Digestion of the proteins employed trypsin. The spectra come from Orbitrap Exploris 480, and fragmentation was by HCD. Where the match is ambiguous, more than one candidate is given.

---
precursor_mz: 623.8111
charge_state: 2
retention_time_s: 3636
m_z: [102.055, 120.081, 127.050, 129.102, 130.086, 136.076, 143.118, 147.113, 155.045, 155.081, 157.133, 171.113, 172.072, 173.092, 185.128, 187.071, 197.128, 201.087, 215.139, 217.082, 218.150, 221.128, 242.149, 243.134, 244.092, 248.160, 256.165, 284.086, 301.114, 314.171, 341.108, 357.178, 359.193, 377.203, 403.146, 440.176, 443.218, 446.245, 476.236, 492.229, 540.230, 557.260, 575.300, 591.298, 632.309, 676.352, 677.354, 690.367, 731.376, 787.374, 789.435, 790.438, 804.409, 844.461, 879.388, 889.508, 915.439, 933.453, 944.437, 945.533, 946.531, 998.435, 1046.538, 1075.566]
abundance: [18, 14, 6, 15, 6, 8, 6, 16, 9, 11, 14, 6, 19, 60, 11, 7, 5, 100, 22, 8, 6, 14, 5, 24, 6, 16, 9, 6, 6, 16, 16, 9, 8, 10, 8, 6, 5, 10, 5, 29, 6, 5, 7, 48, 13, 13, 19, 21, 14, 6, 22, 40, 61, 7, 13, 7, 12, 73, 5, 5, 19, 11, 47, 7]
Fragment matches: {"Imm-E": 102.055, "y1-H2O": 129.102, "y1-NH3": 130.086, "y1": 147.113, "a2": 173.092, "b2": 201.087, "internal-EI-CO": 215.139, "internal-EI": 243.134, "internal-EN": 244.092, "y2": 248.160, "b3": 314.171, "internal-IEN": 357.178, "y3-H2O": 359.193, "y3": 377.203, "b4": 443.218, "y4": 492.229, "b5-NH3": 540.230, "b5": 557.260, "y5": 591.298, "y6": 690.367, "y7": 804.409, "y8-H2O": 915.439, "y8": 933.453, "y9": 1046.538}
Call: AEIENVVDETK, probability 0.99
Monoisotopic mass: 1245.6089 Da
Cleavages seen: 9 of 10
From protein: Peptide chain release factor 2 (prfB, A0A444I3V7)
Protein positions: 3-13
Species: Rhizobium leguminosarum
Observed mass: 1245.608 Da
Order not shown by the fragments: A1-E2